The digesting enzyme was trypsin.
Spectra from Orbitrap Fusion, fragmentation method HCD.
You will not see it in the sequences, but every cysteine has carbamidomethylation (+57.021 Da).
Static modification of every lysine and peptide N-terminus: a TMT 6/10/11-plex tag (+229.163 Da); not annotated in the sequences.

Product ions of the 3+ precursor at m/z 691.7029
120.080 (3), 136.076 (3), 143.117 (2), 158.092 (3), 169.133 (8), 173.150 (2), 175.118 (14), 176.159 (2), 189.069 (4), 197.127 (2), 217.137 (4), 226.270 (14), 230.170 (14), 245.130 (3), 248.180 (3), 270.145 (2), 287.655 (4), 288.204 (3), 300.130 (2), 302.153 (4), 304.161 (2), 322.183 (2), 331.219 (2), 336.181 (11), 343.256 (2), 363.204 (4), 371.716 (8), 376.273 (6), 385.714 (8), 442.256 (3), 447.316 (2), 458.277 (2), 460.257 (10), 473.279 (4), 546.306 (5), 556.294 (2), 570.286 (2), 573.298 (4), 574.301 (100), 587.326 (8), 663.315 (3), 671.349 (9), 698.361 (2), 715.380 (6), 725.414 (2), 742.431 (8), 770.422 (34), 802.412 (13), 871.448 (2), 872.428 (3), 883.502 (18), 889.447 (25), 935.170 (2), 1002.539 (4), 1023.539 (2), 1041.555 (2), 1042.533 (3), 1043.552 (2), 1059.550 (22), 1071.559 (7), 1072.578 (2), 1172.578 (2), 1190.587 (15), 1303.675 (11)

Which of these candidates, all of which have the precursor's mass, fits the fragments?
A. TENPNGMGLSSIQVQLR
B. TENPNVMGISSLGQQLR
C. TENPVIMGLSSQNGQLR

C, TENPVIMGLSSQNGQLR. Matched b and y ion counts: 6 for A, 6 for B and 18 for C.

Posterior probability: 0.99
Identified fragments: 158.092 = y1-NH3, 169.133 = internal-PV-CO, 175.118 = y1, 189.069 = internal-MG, 197.127 = internal-PV, 217.137 = internal-IM-CO, 230.170 = whole tag, 245.130 = internal-IM, 288.204 = y2, 300.130 = internal-QNG, 302.153 = internal-IMG, 331.219 = b1, 442.256 = b2-H2O, 460.257 = b2, 473.279 = y4, 546.306 = a3, 556.294 = b3-H2O, 574.301 = b3, 587.326 = y5, 671.349 = b4, 698.361 = y6-NH3, 715.380 = y6, 742.431 = a5, 770.422 = b5, 802.412 = y7, 871.448 = y8-H2O, 872.428 = y8-NH3, 883.502 = b6, 889.447 = y8, 1002.539 = y9, 1041.555 = y10-H2O, 1042.533 = y10-NH3, 1059.550 = y10, 1071.559 = b8, 1172.578 = y11-H2O, 1190.587 = y11, 1303.675 = y12